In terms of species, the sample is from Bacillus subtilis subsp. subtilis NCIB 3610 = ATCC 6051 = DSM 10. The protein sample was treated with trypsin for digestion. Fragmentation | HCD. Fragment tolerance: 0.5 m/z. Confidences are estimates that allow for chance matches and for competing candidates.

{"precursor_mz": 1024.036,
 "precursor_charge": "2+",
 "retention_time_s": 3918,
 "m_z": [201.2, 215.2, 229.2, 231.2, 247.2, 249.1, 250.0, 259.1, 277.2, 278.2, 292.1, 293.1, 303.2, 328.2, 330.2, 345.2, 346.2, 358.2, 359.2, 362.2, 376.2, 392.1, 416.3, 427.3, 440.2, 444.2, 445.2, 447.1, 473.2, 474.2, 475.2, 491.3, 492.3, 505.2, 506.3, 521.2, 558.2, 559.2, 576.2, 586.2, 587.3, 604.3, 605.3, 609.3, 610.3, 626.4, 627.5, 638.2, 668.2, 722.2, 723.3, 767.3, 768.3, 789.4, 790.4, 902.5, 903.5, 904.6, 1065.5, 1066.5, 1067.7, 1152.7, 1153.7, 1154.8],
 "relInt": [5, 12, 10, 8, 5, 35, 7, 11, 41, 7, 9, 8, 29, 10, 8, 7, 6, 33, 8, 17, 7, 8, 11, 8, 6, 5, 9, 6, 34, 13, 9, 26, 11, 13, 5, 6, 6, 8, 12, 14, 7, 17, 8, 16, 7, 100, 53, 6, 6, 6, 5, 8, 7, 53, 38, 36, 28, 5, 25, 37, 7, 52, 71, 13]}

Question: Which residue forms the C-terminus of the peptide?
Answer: Arginine [R].

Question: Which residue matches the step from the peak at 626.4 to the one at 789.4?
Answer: The observed gap, 163.0, agrees with the residue mass of tyrosine (Y), 163.1.

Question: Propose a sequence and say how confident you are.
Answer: EFVDLYQSYLYPLLGAR (confidence 0.99)

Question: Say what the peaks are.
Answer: 303.2 is y(3), 416.3 is y(4), 626.4 is y(6), 789.4 is y(7), 902.5 is y(8), 1065.5 is y(9), 1152.7 is y(10), 277.2 is b(2), 376.2 is b(3), 491.3 is b(4), 604.3 is b(5), 767.3 is b(6), 609.3 is y(6)-NH3, 259.1 is b(2)-H2O, 358.2 is b(3)-H2O, 473.2 is b(4)-H2O, 586.2 is b(5)-H2O, 249.1 is a(2), 576.2 is a(5), 359.2 is b(3)-H2O iso1, 474.2 is b(4)-H2O iso1, 492.3 is b(4) iso1, 605.3 is b(5) iso1, 610.3 is y(6)-NH3 iso1, 627.5 is y(6) iso1

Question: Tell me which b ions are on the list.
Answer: b2, b3, b4, b5 and b6.

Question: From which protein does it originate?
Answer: Uncharacterized protein YxbB (yxbB, P46326), residues 12 to 28.